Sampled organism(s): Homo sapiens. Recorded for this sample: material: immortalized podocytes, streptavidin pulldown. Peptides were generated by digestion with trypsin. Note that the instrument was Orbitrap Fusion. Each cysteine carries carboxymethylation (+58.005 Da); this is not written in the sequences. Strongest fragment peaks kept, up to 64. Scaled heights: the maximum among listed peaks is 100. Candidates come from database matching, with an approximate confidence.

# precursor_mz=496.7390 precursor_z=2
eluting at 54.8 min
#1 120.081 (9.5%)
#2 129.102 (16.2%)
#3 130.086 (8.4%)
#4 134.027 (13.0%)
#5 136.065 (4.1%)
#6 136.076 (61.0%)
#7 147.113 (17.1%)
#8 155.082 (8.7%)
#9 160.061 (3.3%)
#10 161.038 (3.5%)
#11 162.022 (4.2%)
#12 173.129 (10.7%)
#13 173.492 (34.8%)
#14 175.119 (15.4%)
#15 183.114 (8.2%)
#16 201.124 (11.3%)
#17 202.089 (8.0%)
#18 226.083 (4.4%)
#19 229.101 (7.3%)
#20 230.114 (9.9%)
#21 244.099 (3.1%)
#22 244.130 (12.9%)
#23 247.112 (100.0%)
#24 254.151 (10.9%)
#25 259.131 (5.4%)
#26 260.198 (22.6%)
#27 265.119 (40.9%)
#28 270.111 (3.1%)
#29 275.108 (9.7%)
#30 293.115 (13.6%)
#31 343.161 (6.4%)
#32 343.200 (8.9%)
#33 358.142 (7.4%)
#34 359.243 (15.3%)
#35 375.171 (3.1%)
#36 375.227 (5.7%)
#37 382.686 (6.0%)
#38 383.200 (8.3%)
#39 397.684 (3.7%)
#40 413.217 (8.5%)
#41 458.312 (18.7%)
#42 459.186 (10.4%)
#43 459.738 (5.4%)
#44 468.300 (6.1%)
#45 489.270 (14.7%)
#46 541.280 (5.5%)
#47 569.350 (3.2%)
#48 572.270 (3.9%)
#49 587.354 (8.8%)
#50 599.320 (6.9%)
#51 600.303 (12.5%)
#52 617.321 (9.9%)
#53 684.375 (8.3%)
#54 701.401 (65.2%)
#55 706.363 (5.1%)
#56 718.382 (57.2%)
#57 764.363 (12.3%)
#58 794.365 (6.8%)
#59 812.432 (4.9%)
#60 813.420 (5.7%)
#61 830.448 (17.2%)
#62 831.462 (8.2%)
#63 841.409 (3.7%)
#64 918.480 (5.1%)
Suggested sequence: CLTQNDLK (99%)
Precursor mass error: -1.0 ppm
Intensity explained: 38%
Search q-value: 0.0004
Protein's organism: Homo sapiens
Precursor neutral mass: 991.463 Da
Residues whose order the peaks leave open: T3-Q4
Ion assignments:
147.113  y1
260.198  y2
375.227  y3
489.270  y4
718.382  y6
831.462  y7
275.108  b2
129.102  y1-H2O
130.086  y1-NH3
599.320  y5-H2O
600.303  y5-NH3
358.142  b3-H2O
134.027  a1
247.112  a2
343.161  internal NDL
343.200  internal LTQ
459.186  internal TQND
Looks chimeric with: YENEVALR (2+), giving y1 175.119, b2 293.115, y3 359.243, y4 458.312, y5 587.354, y6 701.401